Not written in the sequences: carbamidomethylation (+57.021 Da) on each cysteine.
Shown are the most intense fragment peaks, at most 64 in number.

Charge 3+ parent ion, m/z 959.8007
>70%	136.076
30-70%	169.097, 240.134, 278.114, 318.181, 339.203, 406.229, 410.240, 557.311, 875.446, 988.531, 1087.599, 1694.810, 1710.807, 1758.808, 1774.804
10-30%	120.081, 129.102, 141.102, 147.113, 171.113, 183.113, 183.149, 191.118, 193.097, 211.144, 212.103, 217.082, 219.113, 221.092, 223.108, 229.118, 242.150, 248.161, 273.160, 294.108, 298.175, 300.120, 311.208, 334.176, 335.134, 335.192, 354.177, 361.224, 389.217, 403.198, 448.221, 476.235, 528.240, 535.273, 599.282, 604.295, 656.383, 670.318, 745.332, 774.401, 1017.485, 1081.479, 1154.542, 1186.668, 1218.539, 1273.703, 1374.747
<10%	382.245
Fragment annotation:
| m/z | ion |
|---|---|
| 147.113 | y1 +K |
| 248.161 | y2 +T |
| 335.192 | y3 +S |
| 406.229 | y4 +A |
| 535.273 | y5 +E |
| 1081.479 | y10 |
| 1218.539 | y11 +H |
| 1774.804 | y16 |
| 171.113 | b2 +IG |
| 334.176 | b3 +Y |
| 448.221 | b4 +N |
| 129.102 | y1-18 |
| 1017.485 | y10-64 |
| 1154.542 | y11-64 |
| 1710.807 | y16-64 |
| 528.240 | b5-17 |
| 599.282 | b6-17 |
| 670.318 | b7-17 |
| 240.134 | int PAA |
| 242.150 | int AAV |
| 298.175 | int PIS |
| 318.181 | int VAF |
| 335.134 | int GYN |
| 339.203 | int PAAV |
| 354.177 | int NPAA |
| 389.217 | int AVAF |
| 410.240 | int PAAVA |
| 557.311 | int PAAVAF |
| 120.081 | Imm-F |
| 136.076 | Imm-Y |
Best match: IGYNPAAVAFVPISGW[Oxidation]HGDNM[Oxidation]LEASTK [35%]

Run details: The study's record names Spodoptera frugiperda and Trichoplusia ni. Experimental condition: strain: Sf21; material: cells; extract: tryptic peptides, high pH reversed-phase prefractionated; method: MaxQuant Andromeda peak list, HCD FTMS. Proteolysis was carried out with trypsin. Peaks come from MaxQuant's processed lists, in which most multiply charged fragments are given as 1+.